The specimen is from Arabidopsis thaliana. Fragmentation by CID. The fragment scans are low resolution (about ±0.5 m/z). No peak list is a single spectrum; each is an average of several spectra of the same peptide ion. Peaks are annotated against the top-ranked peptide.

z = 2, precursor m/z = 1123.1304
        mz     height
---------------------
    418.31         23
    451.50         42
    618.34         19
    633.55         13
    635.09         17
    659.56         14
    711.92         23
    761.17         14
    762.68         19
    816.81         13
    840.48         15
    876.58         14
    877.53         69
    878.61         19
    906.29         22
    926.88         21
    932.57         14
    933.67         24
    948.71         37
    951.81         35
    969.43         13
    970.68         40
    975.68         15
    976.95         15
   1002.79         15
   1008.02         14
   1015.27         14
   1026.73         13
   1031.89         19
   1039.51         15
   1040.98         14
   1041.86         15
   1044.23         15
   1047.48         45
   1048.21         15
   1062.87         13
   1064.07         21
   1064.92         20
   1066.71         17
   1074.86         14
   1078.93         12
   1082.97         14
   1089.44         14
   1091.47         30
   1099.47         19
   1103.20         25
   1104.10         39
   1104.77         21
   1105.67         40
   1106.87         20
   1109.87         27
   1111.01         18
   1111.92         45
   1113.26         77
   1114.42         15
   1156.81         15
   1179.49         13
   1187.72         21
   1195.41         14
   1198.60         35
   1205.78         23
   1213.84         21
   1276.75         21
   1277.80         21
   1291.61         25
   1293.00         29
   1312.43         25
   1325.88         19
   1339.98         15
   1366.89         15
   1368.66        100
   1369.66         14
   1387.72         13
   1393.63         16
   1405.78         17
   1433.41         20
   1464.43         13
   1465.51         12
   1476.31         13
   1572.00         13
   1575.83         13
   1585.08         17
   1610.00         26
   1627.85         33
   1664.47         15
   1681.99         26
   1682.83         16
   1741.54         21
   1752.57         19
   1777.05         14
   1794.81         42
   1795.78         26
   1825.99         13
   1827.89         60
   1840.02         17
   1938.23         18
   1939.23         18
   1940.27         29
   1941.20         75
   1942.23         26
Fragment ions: 418.31 b1, 451.50 y1, 618.34 b3, 762.68 b5, 840.48 y4, 877.53 b6, 878.61 b6 13C, 948.71 b7, 969.43 y5, 1047.48 b8, 1111.92 y7, 1187.72 b10-H2O, 1198.60 y8, 1205.78 b10, 1276.75 b11, 1277.80 b11 13C, 1368.66 y10, 1369.66 y10 13C, 1387.72 b12-H2O, 1405.78 b12, 1627.85 y13, 1681.99 b14, 1682.83 b14 13C, 1777.05 b15-H2O, 1794.81 b15, 1795.78 b15 13C, 1827.89 y15
Candidate peptides:
1) (itraq8)-ISIGSDAVSAAEEFIK(itraq8): 99%
Modifications: an iTRAQ 8-plex tag on the N-terminus and an iTRAQ 8-plex tag on K16
Calculated mass: 2244.2463 Da
Matched intensity: 36%
Protein match: Imidazole glycerol phosphate synthase hisHF, chloroplastic (HISN4, Q9SZ30)
Residues whose order the peaks leave open: S2-I3, G4-S5, E13-F14